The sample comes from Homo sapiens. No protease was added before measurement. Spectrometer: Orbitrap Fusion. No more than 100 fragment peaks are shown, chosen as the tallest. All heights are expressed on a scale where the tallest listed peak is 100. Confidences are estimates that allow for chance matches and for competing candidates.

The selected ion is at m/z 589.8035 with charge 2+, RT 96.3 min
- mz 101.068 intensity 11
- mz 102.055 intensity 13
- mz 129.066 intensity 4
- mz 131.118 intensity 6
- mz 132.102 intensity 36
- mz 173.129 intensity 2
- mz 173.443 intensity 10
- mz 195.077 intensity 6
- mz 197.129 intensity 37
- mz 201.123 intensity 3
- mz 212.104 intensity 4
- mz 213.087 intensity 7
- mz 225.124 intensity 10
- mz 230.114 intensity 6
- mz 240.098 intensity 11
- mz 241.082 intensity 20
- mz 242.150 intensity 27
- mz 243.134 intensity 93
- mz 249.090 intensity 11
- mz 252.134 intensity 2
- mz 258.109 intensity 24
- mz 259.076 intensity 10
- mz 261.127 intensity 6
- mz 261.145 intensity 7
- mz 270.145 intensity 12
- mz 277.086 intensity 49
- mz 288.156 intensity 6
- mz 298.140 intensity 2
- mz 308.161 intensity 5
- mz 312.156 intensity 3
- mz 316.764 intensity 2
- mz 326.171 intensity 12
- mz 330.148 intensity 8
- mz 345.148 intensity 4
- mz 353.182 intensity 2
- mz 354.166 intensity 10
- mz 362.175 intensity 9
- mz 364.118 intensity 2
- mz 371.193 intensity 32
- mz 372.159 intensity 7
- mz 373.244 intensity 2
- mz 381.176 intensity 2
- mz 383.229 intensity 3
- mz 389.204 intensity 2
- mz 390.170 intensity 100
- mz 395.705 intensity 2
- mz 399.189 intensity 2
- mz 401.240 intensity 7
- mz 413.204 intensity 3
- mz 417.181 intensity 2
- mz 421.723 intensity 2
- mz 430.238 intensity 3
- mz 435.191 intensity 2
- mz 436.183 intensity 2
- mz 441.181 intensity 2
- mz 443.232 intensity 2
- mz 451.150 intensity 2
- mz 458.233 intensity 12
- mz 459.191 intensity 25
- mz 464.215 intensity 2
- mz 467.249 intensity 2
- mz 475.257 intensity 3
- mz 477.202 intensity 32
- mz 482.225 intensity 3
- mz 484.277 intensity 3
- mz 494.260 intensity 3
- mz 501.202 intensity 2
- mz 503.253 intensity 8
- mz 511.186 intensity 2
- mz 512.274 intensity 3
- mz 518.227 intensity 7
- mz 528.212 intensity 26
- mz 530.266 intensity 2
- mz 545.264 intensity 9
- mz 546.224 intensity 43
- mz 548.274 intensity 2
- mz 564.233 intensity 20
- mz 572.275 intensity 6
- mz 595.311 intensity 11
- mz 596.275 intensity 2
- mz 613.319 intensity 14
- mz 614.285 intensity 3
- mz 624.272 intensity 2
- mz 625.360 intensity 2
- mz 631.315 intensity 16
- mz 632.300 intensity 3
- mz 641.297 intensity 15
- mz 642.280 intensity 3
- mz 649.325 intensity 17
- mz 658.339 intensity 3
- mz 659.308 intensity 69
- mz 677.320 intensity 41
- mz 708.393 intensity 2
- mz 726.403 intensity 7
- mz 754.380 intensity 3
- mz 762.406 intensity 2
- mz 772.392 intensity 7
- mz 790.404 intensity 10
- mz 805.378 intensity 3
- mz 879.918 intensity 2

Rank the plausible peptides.
M[Oxidation]EISSILQEL, firm

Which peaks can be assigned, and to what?
b3	390.170
y2-H2O	243.134
b6-H2O	659.308
b2	277.086
b5-H2O	546.224
b6	677.320
y1	132.102
b4	477.202
y3-H2O	371.193
int LQ	242.150
b4-H2O	459.191
int QE	258.109
b5	564.233
a6	649.325
b6-CH4SO	613.319
immonium E	102.055
int ISS-H2O	270.145
b3-CH4SO	326.171
int QE-H2O	240.098
a2	249.090
b7	790.404
b2-H2O	259.076
a3	362.175
b7-H2O	772.392
b2-CH4SO	213.087
b7-CH4SO	726.403
b3-H2O	372.159
int ISSI	401.240
y2	261.145
int QE-CO	230.114
int ISS	288.156
b4-CH4SO	413.204
int IS	201.123
y4-H2O	484.277
y3	389.204
a7	762.406
int IS-CO	173.129